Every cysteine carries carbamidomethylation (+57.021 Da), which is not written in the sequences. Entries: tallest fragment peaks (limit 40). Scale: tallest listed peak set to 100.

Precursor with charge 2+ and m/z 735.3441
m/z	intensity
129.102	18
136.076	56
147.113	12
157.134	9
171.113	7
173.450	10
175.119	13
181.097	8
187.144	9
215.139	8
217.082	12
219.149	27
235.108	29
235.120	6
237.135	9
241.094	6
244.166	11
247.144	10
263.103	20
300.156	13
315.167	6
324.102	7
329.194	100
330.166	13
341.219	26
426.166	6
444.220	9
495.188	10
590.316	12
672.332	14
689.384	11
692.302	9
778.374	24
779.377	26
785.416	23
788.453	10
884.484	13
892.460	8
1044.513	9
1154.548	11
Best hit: DFYCVILDDPGR [99%]
Monoisotopic mass: 1468.6657 Da
Precursor error: +5.4 ppm
Share of listed intensity explained: 47%
Cleavages seen: 8 of 11
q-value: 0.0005
Residues the ladder does not order: D1-F2, L7-D8, P10-G11
Fragment ions: y1 (175.119); y3 (329.194); y4 (444.220); y6 (672.332); y7 (785.416); y8 (884.484); y9 (1044.513); b2 (263.103); b3 (426.166); a2 (235.108); YC internal (324.102); immonium Y (136.076)

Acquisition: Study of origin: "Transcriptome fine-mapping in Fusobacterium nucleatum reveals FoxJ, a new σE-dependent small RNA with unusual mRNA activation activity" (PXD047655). The sample was prepared from Fusobacterium nucleatum subsp. nucleatum ATCC 23726. The sample: strain: ATCC 23726; material: cells; genome: NZ_CP028109.1. Protease for the digest: trypsin. Instrument used: Orbitrap Fusion. Fragmentation used: HCD.